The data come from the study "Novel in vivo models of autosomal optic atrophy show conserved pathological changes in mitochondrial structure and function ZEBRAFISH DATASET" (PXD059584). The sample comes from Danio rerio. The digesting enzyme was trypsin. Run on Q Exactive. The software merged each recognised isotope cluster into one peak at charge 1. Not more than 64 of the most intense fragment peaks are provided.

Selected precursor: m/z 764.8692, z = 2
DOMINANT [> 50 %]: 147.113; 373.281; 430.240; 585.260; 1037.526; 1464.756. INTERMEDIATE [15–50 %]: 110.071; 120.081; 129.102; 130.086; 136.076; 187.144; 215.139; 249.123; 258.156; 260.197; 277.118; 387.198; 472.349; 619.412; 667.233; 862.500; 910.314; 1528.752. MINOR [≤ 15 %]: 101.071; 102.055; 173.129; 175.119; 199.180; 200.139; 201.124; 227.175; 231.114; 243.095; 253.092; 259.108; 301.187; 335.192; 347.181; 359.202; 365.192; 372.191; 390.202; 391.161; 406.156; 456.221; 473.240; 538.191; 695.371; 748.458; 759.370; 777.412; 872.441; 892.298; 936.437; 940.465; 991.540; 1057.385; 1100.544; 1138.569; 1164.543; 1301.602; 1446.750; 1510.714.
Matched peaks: 102.055 = imm. E, 120.081 = imm. F, 129.102 = y1-H2O, 130.086 = y1-NH3, 147.113 = y1, 258.156 = b2, 260.197 = y2, 359.202 = a3, 373.281 = y3, 387.198 = b3, 391.161 = internal NEF, 472.349 = y4, 538.191 = b4, 619.412 = y5, 667.233 = b5, 748.458 = y6, 862.500 = y7, 892.298 = b7-H2O, 910.314 = b7, 991.540 = y8, 1057.385 = b8
Interpretation: RTEC(+47.98)ENEFVLIK
Confidence: 90%
Alternative assignments: -
Theoretical neutral mass: 1527.7239 Da
Error: -0.0 ppm
Matched intensity: 40%
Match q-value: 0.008
Observed mass: 1527.724 Da
Order not shown by the fragments: R1-T2